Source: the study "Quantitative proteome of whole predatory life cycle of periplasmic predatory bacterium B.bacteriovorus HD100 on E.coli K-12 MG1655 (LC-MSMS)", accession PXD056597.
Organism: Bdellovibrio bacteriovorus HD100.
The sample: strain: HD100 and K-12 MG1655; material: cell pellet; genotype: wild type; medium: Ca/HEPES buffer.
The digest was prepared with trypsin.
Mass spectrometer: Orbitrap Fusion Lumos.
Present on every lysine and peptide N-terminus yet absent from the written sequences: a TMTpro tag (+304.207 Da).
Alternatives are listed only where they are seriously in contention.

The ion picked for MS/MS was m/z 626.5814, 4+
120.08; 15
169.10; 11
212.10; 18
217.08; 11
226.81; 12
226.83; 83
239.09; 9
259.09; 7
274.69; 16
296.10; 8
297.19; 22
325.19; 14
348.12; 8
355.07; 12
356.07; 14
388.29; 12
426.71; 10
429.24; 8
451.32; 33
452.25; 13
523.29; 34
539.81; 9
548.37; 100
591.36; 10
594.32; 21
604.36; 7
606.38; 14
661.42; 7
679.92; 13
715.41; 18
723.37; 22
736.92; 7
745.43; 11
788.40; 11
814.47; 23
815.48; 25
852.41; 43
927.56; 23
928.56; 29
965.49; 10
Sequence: M[Oxidation]AAEEIDMTLPAFSQPK
Confidence in the match: very high
Mods: oxidation on M1; Molecular formula: C98[13C]14H181N21[15N]4O34S2; Error: -1.2 ppm; Explained intensity: 45%; Bonds covered: 9 of 16; Protein match: Phenylalanine--tRNA ligase alpha subunit (pheS, Q6MMJ2); Residues: 89-105; Protein's organism: Bdellovibrio bacteriovorus
Labelled peaks: 451.32 y1, 548.37 y2, 274.69 y2^2+, 539.81 y7^2+, 452.25 b1, 523.29 b2, 594.32 b3, 723.37 b4, 852.41 b5, 965.49 b6, 788.40 b5-64, 169.10 PA internal, 259.09 EE internal, 348.12 DMT internal, 120.08 immonium F